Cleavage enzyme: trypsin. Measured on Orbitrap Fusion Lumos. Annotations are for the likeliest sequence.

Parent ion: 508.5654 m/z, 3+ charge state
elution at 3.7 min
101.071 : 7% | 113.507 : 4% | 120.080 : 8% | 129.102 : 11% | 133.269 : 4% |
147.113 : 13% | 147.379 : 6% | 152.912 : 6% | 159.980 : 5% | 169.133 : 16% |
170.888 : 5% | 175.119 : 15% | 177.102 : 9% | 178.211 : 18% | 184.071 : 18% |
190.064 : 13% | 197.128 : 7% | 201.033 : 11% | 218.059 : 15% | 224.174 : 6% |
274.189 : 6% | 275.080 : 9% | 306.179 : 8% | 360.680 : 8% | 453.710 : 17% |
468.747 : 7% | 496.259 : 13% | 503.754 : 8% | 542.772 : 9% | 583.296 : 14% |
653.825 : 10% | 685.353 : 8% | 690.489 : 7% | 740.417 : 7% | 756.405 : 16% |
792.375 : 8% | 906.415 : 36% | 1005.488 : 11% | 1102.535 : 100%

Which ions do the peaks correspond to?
{"y(1) +R": 175.119, "y(4) +PHS": 496.259, "y(5) +S": 583.296, "y(6)++ +H": 360.680, "y(8) +GE": 906.415, "y(8)++": 453.710, "y(9) +V": 1005.488, "y(10) +P": 1102.535, "b(2) +GC(cam)": 218.059, "b(3) +G": 275.080, "y(10)-H2O++": 542.772, "a(2)": 190.064, "int PV-CO": 169.133, "int PV": 197.128, "imm F": 120.080}

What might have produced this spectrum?
GC(cam)GFPVGEHSPHSR (99%)

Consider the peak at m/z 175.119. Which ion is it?
That peak, m/z 175.119, is y(1): the last residue (R), charge 1+.